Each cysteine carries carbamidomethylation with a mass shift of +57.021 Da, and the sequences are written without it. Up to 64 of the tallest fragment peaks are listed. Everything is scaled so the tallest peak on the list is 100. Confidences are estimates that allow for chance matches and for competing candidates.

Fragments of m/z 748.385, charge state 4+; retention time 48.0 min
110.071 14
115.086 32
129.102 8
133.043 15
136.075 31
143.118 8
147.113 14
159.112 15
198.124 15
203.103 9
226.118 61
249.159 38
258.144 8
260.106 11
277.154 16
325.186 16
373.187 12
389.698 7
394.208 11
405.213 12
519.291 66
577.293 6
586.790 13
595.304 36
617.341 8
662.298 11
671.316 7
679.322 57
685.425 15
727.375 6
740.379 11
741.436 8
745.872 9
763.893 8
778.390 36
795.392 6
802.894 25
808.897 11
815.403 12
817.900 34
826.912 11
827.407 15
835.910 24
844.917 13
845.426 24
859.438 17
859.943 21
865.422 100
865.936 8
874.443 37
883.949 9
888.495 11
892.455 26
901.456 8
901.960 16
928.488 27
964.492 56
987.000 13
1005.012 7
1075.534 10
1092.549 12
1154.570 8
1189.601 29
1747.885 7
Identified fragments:
865.42 y7+
519.29 y4+
226.12 internal-PQ
679.32 y5+
964.49 y8+
249.16 a2+
595.30 y10++
778.39 y6+
136.08 Imm-Y
1189.60 y10+
928.49 b8+
892.46 b14-H2O++
845.43 b13++ M+1
835.91 b13-H2O++
325.19 internal-NIP
277.15 b2+
901.96 b14++ M+1
198.12 internal-PQ-CO
133.04 Imm-C(cam)
147.11 y1+
110.07 Imm-H
586.79 y10-NH3++
844.92 b13++
815.40 b7+
373.19 internal-PFQ
1092.55 y9+
405.21 b3+
260.11 internal-VC
662.30 y5-NH3+
129.10 y1-H2O+
258.14 y2-NH3+
901.46 b14++
671.32 internal-PQVSVC
1005.01 b16-H2O++
389.70 y6++
577.29 b5+
Match: IYQTATHLPK[Hex]VCNIPQVSVCPFQK, 0.85
PTMs: a hexose on K10; Bond coverage: 14 of 23; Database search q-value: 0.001; Observed mass: 2989.511 Da; Residues the ladder does not order: I1-Y2, T4-A5, T6-H7, P9-N13, P21-Q23

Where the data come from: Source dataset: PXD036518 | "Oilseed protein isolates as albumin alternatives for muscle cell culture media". Peptides were produced with trypsin as the protease. How were the spectra acquired? On Orbitrap Exploris 480, using HCD.